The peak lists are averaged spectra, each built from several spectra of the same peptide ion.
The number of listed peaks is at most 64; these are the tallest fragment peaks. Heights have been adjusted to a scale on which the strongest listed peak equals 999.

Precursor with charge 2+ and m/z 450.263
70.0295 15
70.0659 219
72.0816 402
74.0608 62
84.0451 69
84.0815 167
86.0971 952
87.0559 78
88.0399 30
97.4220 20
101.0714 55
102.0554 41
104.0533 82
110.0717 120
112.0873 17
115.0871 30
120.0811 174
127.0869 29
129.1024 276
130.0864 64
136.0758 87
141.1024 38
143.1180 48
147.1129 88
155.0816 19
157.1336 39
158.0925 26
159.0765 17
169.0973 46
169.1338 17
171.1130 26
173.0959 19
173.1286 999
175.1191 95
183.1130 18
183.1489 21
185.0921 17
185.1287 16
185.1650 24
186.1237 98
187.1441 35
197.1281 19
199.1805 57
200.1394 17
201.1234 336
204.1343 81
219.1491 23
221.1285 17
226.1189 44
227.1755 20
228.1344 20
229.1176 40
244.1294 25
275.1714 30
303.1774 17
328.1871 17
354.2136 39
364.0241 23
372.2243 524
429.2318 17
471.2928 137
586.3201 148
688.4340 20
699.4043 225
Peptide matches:
1. SLLN[Deamidated]VPAGK - 0.99
Formula: C40H70N10O13
Calculated mass: 898.5124 Da
Share of listed intensity explained: 78%
Backbone bonds with an ion: 7 of 8
Residues whose order the peaks leave open: S1-L2
Labelled peaks: 70.0659 immonium P, 72.0816 immonium V, 84.0815 immonium K-NH3, 86.0971 immonium L/I, 129.1024 y(1)-H2O, 130.0864 y(1)-NH3, 141.1024 int PA-CO, 147.1129 y(1), 169.0973 int PA, 169.1338 int VP-CO, 173.1286 a(2), 183.1130 b(2)-H2O, 186.1237 y(2)-H2O, 197.1281 int VP, 199.1805 int LL-CO, 201.1234 b(2), 204.1343 y(2), 226.1189 int PAG, 227.1755 int LL, 229.1176 int LN[Deamidated], 275.1714 y(3), 328.1871 int LN[Deamidated]V, 354.2136 y(4)-H2O, 372.2243 y(4), 429.2318 b(4), 471.2928 y(5), 586.3201 y(6), 699.4043 y(7)

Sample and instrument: Taxonomy: Escherichia coli. The peptide ions were fragmented by HCD.